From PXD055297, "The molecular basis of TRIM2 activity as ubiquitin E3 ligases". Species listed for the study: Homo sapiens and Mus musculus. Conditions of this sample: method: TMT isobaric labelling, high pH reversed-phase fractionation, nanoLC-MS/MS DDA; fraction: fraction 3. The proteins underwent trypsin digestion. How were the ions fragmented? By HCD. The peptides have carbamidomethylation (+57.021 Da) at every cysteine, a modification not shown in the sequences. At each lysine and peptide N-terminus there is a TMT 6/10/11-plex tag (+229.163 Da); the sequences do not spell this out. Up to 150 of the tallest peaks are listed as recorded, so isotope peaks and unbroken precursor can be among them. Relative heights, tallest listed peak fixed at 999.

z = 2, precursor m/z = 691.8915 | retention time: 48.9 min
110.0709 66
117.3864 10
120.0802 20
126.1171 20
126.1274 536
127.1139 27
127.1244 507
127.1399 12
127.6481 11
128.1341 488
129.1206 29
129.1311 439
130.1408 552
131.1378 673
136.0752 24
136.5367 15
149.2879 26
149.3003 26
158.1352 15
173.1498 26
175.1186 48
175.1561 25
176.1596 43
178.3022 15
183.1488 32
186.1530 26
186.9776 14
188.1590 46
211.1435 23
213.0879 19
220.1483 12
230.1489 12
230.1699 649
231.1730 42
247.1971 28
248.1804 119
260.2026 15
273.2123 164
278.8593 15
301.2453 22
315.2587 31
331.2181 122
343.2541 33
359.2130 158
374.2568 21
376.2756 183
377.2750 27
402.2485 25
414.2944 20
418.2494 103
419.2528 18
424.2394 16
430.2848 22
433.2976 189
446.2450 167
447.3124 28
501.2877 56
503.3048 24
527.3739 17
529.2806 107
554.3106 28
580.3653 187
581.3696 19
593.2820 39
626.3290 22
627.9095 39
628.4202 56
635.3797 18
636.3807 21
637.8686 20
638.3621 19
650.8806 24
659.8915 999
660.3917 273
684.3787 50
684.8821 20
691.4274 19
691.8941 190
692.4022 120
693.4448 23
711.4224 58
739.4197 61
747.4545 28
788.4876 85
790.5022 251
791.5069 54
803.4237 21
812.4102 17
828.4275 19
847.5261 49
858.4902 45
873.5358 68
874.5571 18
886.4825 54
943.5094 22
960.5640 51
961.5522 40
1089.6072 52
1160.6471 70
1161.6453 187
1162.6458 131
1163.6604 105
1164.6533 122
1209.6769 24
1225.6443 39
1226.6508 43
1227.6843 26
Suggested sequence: ESM(ox)PIFGK
Estimated confidence: 99%
Elemental formula: C57[13C]8H105N11[15N]2O17S; Calculated monoisotopic mass: 1381.7681 Da; Precursor mass error: +0.2 ppm; Share of listed intensity explained: 72%; From protein: Cell surface hyaluronidase (Cemip2, Q5FWI3); Position in protein: 212-219; Taxon: Mus musculus; Order not shown by the fragments: P4-I5
Peak identities: 120.08 is Imm-F, 126.12 is tag reporter, 126.13 is tag reporter, 127.12 is tag reporter, 127.14 is tag reporter, 128.13 is tag reporter, 129.13 is tag reporter, 130.14 is tag reporter, 131.14 is tag reporter, 230.17 is cleaved tag, 231.17 is cleaved tag 13C, 331.22 is a1+, 359.21 is b1+, 376.28 is y1+, 377.28 is y1+ 13C, 418.25 is a2+, 419.25 is a2+ 13C, 433.30 is y2+, 446.25 is b2+, 529.28 is b3-CH4SO+, 580.37 is y3+, 581.37 is y3+ 13C, 593.28 is b3+, 659.89 is p-CH4SO++, 660.39 is p-CH4SO++ 13C, 691.89 is p++, 692.40 is p++ 13C, 739.42 is b5-CH4SO+, 790.50 is y5+, 791.51 is y5+ 13C, 803.42 is b5+, 873.54 is y6-CH4SO+, 886.48 is b6-CH4SO+, 943.51 is b7-CH4SO+